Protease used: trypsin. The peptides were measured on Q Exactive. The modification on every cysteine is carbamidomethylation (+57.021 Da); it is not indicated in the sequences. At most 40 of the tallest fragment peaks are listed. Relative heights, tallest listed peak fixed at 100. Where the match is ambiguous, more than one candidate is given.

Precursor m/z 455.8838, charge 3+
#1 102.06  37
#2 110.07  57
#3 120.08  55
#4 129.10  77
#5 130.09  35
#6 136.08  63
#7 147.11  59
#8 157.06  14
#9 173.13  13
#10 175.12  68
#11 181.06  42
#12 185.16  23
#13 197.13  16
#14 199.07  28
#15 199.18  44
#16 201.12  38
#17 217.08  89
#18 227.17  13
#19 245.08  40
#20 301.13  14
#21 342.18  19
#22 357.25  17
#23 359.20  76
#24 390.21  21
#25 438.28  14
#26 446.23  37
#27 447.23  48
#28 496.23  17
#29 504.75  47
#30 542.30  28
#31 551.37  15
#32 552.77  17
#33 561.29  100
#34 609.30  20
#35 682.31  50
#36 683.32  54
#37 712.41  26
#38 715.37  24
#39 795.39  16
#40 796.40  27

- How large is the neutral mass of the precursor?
  Using (m/z − 1.00728) × 3, the mass is 1364.630 Da.

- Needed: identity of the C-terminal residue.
  The residue is arginine (R).

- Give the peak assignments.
  y1 (175.12); y3 (359.20); y4 (446.23); y5 (609.30); y7++ (447.23); y8++ (504.75); y9++ (561.29); b2 (245.08); y3-NH3 (342.18); y8-NH3++ (496.23); y9-NH3++ (552.77); a2 (217.08); precursor++ (683.32); immonium E (102.06); immonium Y (136.08)

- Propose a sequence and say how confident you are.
  DELDRQYSPSR
Confidence: 0.99

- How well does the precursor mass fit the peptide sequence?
  Compared with the calculated m/z (455.8846), the error amounts to -1.8 ppm.

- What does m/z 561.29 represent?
  The peak at m/z 561.29 comes from y9++, that is, the last 9 residues (LDRQYSPSR), charge 2+.

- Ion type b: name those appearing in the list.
  b2.